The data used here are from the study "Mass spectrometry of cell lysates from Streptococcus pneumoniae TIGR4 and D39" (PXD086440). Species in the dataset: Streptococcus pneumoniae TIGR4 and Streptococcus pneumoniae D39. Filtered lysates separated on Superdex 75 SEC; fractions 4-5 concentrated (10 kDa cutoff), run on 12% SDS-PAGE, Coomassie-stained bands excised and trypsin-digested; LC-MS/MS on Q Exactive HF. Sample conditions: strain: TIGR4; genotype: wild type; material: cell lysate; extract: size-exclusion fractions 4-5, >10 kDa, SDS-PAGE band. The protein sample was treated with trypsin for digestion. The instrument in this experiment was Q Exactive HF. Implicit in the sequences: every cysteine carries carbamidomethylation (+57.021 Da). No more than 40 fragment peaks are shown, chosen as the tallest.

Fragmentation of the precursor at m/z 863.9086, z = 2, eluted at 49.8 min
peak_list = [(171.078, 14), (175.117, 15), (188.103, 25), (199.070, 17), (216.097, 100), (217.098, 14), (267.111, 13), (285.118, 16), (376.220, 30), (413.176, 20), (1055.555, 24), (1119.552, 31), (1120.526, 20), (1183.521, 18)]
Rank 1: NTSQITNAM(+15.99)QM(+15.99)VSAAK
Confidence in the match: 60%
Peak labels:
188.103,a2
199.070,b2-NH3
216.097,b2
217.098,b2 iso1
285.118,b3-H2O
376.220,y4
413.176,b4-H2O
1119.552,y11-CH4SO
1183.521,y11